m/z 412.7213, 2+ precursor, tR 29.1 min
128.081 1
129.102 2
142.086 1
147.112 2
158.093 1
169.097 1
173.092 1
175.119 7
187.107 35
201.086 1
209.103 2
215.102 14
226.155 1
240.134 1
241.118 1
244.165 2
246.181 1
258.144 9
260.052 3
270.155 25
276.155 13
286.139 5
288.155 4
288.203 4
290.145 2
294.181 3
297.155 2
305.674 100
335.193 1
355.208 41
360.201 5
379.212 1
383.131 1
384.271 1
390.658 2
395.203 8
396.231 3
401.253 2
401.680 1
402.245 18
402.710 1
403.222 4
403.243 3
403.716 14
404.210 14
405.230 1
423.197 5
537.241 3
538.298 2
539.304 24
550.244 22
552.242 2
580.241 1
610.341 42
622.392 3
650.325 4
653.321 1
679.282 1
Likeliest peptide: DVAHNIR (confidence 0.99)
PTMs: none | Precursor mass error: -2.4 ppm | Intensity explained: 78% | Cleavages seen: 6 of 6 | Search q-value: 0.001 | Measured neutral mass: 823.428 Da
Fragment ions:
128.081 1 n/a
129.102 2 n/a
142.086 1 n/a
147.112 2 n/a
158.093 1 y1-NH3
169.097 1 n/a
173.092 1 n/a
175.119 7 y1
187.107 35 a2
201.086 1 n/a
209.103 2 internal AH
215.102 14 b2
226.155 1 n/a
240.134 1 n/a
241.118 1 n/a
244.165 2 n/a
246.181 1 n/a
258.144 9 a3
260.052 3 n/a
270.155 25 y4++
276.155 13 n/a
286.139 5 b3
288.155 4 n/a
288.203 4 y2
290.145 2 n/a
294.181 3 n/a
297.155 2 n/a
305.674 100 y5++
335.193 1 n/a
355.208 41 y6++
360.201 5 n/a
379.212 1 n/a
383.131 1 n/a
384.271 1 n/a
390.658 2 n/a
395.203 8 a4
396.231 3 n/a
401.253 2 n/a
401.680 1 n/a
402.245 18 y3
402.710 1 n/a
403.222 4 n/a
403.243 3 n/a
403.716 14 precursor-H2O++
404.210 14 precursor-NH3++
405.230 1 n/a
423.197 5 b4
537.241 3 b5
538.298 2 n/a
539.304 24 y4
550.244 22 n/a
552.242 2 n/a
580.241 1 n/a
610.341 42 y5
622.392 3 n/a
650.325 4 b6
653.321 1 n/a
679.282 1 n/a

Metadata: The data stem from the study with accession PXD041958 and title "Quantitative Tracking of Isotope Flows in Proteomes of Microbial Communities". Experimental condition: organism: acid mine drainage microbial community; material: biofilm; time: time point 0; setting: laboratory bioreactor, 40 °C, aerobic. Proteins were cut into peptides with trypsin. The instrument was LTQ Orbitrap Velos, and the fragmentation method was CID.